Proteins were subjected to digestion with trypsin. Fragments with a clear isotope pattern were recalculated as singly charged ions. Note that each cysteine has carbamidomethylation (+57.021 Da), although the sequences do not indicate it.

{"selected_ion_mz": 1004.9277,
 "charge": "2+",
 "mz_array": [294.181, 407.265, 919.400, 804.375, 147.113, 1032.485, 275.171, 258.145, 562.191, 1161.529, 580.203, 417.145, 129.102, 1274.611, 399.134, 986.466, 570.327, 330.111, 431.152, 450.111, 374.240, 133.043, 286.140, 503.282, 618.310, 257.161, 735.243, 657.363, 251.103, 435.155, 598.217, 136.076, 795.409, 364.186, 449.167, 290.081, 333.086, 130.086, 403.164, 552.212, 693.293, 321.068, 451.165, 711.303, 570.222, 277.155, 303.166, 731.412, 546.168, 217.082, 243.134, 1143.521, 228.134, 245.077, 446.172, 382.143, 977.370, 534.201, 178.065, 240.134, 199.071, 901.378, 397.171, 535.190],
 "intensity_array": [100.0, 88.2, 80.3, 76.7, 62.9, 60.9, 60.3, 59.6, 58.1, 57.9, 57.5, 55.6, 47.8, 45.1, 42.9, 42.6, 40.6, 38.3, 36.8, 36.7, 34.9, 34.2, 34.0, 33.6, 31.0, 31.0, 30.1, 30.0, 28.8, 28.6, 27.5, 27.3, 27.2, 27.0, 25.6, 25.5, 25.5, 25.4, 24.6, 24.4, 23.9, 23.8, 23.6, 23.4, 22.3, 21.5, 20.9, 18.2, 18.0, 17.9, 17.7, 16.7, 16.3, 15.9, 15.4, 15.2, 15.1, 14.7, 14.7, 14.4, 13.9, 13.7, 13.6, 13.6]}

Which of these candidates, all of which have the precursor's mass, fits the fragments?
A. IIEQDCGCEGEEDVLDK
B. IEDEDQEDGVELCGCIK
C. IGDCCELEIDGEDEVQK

Option C: IGDCCELEIDGEDEVQK. Matched b and y ions per candidate: 1 for A, 2 for B and 14 for C.

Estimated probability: 0.99
Annotated peaks:
m/z 129.102: y1-18
m/z 130.086: y1-17
m/z 133.043: immonium C(cam)
m/z 147.113: y1
m/z 257.161: y2-18
m/z 258.145: a3
m/z 275.171: y2
m/z 286.140: b3
m/z 333.086: internal GDC
m/z 374.240: y3
m/z 403.164: internal CEL
m/z 446.172: b4
m/z 450.111: internal CCE
m/z 503.282: y4
m/z 618.310: y5
m/z 735.243: b6
m/z 804.375: y7
m/z 919.400: y8
m/z 977.370: b8
m/z 1032.485: y9
m/z 1143.521: y10-18
m/z 1161.529: y10
m/z 1274.611: y11